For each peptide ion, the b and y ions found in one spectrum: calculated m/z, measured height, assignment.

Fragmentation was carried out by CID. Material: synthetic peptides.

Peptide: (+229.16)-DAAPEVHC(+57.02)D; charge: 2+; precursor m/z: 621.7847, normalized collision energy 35
294.0754 21 <y_2>
345.1971 7 <b_1>
414.1713 1 <y_7^2+>
416.2343 5 <b_2>
431.1343 43 <y_3>
449.6898 2 <y_8^2+>
475.2507 82 <b_7^2+>
487.2714 28 <b_3>
530.2028 33 <y_4>
555.2660 74 <b_8^2+>
584.3242 6 <b_4>
713.3668 72 <b_5>
756.2981 11 <y_6>
812.4351 100 <b_6>
827.3352 2 <y_7>
898.3723 4 <y_8>
949.4941 24 <b_7>

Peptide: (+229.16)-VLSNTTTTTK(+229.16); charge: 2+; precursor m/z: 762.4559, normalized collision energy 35
329.2386 49 <b_1>
376.2757 39 <y_1>
390.7369 2 <y_5^2+>
442.3227 48 <b_2>
477.3234 26 <y_2>
529.3547 22 <b_3>
541.7982 2 <y_8^2+>
578.3711 38 <y_3>
598.3402 6 <y_9^2+>
643.3976 27 <b_4>
679.4188 29 <y_4>
744.4453 93 <b_5>
780.4664 34 <y_5>
845.4930 19 <b_6>
881.5141 34 <y_6>
946.5406 11 <b_7>
995.5571 32 <y_7>
1047.5884 9 <b_8>
1082.5891 71 <y_8>
1148.6360 12 <b_9>
1195.6731 100 <y_9>

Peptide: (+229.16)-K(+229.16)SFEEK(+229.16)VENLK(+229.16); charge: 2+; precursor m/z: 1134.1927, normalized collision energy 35
376.2757 24 <y_1>
489.3598 18 <y_2>
587.4281 45 <b_1>
594.8895 5 <y_6^2+>
603.4027 47 <y_3>
659.4108 5 <y_7^2+>
674.4601 14 <b_2>
718.9395 13 <b_6^2+>
723.9321 1 <y_8^2+>
732.4453 38 <y_4>
768.4736 17 <b_7^2+>
797.4662 4 <y_9^2+>
821.5286 14 <b_3>
831.5137 28 <y_5>
832.9949 51 <b_8^2+>
840.9822 20 <y_10^2+>
890.0164 100 <b_9^2+>
946.5585 73 <b_10^2+>
950.5712 64 <b_4>
1079.6138 64 <b_5>
1188.7716 61 <y_6>
1317.8142 52 <y_7>
1436.8716 37 <b_6>
1446.8568 19 <y_8>
1535.9401 33 <b_7>
1593.9252 16 <y_9>
1664.9827 56 <b_8>
1680.9573 52 <y_10>
1779.0255 27 <b_9>
1892.1096 30 <b_10>

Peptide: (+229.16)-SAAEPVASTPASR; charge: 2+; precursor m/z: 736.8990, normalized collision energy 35
317.2022 11 <b_1>
388.2393 15 <b_2>
430.2408 11 <y_4>
459.2765 24 <b_3>
531.2885 3 <y_5>
588.3190 88 <b_4>
618.3206 8 <y_6>
685.3718 3 <b_5>
689.3577 8 <y_7>
784.4402 12 <b_6>
788.4261 3 <y_8>
855.4774 14 <b_7>
885.4789 100 <y_9>
942.5094 6 <b_8>
1014.5214 16 <y_10>
1043.5570 14 <b_9>
1085.5586 15 <y_11>
1156.5957 15 <y_12>
1211.6470 3 <b_11>
1298.6790 4 <b_12>

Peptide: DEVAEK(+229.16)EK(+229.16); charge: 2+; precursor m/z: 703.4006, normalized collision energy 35
245.0768 2 <b_2>
344.1452 2 <b_3>
376.2757 10 <y_1>
496.3130 6 <y_4^2+>
505.3183 6 <y_2>
531.8316 16 <y_5^2+>
581.3658 33 <y_6^2+>
645.8871 100 <y_7^2+>
862.5762 4 <y_3>
901.4828 4 <b_6>
991.6188 3 <y_4>
1030.5254 9 <b_7>
1062.6559 4 <y_5>

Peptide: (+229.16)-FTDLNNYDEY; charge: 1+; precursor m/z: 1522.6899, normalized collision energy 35
478.2863 3 <b_2>
593.3132 33 <b_3>
706.3973 10 <b_4>
820.4402 16 <b_5>
934.4832 22 <b_6>
1097.5465 26 <b_7>
1212.5735 100 <b_8>
1341.6160 54 <b_9>

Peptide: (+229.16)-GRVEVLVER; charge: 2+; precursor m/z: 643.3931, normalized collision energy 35
287.1917 4 <b_1>
304.1616 4 <y_2>
336.2055 6 <b_4^2+>
385.7397 3 <b_5^2+>
403.2299 3 <y_3>
442.2818 15 <b_6^2+>
443.2928 15 <b_2>
491.8160 25 <b_7^2+>
500.3009 6 <y_8^2+>
516.3140 4 <y_4>
542.3612 12 <b_3>
556.3373 48 <b_8^2+>
615.3824 49 <y_5>
671.4038 29 <b_4>
744.4250 7 <y_6>
770.4722 5 <b_5>
843.4935 20 <y_7>
883.5563 13 <b_6>
982.6247 19 <b_7>
999.5945 2 <y_8>
1111.6672 100 <b_8>

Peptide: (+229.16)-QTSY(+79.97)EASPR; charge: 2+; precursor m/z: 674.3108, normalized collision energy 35
272.1717 5 <y_2>
358.2288 3 <b_1>
359.2037 2 <y_3>
430.2408 5 <y_4>
445.1762 100 <y_7^2+>
459.2765 1 <b_2>
889.3452 1 <y_7>
918.3807 4 <b_5>
989.4178 2 <b_6>
990.3928 5 <y_8>
1076.4498 2 <b_7>